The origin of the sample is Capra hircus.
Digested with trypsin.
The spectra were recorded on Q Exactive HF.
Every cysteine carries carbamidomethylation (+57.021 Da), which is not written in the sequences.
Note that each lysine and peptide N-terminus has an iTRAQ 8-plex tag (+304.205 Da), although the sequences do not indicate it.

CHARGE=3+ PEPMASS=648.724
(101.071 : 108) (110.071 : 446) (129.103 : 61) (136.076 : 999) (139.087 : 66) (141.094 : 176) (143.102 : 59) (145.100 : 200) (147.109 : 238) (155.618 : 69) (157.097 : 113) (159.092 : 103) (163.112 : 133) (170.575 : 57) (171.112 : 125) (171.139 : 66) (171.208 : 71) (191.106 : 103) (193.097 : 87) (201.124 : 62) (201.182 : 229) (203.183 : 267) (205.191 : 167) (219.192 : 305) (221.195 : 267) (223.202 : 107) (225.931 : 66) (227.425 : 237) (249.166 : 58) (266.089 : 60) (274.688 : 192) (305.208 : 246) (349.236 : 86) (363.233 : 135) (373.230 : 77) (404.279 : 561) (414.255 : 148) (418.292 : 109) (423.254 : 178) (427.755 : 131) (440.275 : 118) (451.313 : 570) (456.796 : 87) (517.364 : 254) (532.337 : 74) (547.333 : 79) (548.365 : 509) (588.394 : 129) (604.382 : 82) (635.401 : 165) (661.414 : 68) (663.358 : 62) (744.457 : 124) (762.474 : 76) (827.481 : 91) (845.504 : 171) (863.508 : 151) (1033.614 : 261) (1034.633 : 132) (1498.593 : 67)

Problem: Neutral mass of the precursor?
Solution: 1943.150 Da, calculated as (m/z − 1.00728) × 3.

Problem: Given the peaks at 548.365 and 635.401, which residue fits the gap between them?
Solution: Delta = 87.036; match: serine (S) (residue mass 87.032).

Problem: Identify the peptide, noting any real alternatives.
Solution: VISGTTLGYLSPK, 99%

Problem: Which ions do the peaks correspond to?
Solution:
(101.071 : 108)[unassigned] (110.071 : 446)[unassigned] (129.103 : 61)[unassigned] (136.076 : 999)[immonium Y] (139.087 : 66)[unassigned] (141.094 : 176)[unassigned] (143.102 : 59)[unassigned] (145.100 : 200)[unassigned] (147.109 : 238)[unassigned] (155.618 : 69)[unassigned] (157.097 : 113)[unassigned] (159.092 : 103)[unassigned] (163.112 : 133)[unassigned] (170.575 : 57)[unassigned] (171.112 : 125)[internal LG] (171.139 : 66)[unassigned] (171.208 : 71)[unassigned] (191.106 : 103)[unassigned] (193.097 : 87)[unassigned] (201.124 : 62)[internal IS] (201.182 : 229)[unassigned] (203.183 : 267)[unassigned] (205.191 : 167)[unassigned] (219.192 : 305)[unassigned] (221.195 : 267)[unassigned] (223.202 : 107)[unassigned] (225.931 : 66)[unassigned] (227.425 : 237)[unassigned] (249.166 : 58)[unassigned] (266.089 : 60)[unassigned] (274.688 : 192)[y2++] (305.208 : 246)[tag ion] (349.236 : 86)[unassigned] (363.233 : 135)[unassigned] (373.230 : 77)[unassigned] (404.279 : 561)[b1+] (414.255 : 148)[unassigned] (418.292 : 109)[unassigned] (423.254 : 178)[unassigned] (427.755 : 131)[unassigned] (440.275 : 118)[unassigned] (451.313 : 570)[y1+] (456.796 : 87)[unassigned] (517.364 : 254)[b2+] (532.337 : 74)[unassigned] (547.333 : 79)[unassigned] (548.365 : 509)[y2+] (588.394 : 129)[unassigned] (604.382 : 82)[unassigned] (635.401 : 165)[y3+] (661.414 : 68)[b4+] (663.358 : 62)[unassigned] (744.457 : 124)[b5-H2O+] (762.474 : 76)[unassigned] (827.481 : 91)[unassigned] (845.504 : 171)[b6-H2O+] (863.508 : 151)[b6+] (1033.614 : 261)[b8+] (1034.633 : 132)[unassigned] (1498.593 : 67)[unassigned]

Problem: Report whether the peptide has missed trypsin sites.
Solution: The peptide contains none.

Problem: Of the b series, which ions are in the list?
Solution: b1, b2, b4, b6 and b8.

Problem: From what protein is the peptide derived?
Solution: Double-stranded RNA-binding protein Staufen homolog 2 (A0A8C2NYG0), residues 450 to 462; number of other genes with the same peptide: 10.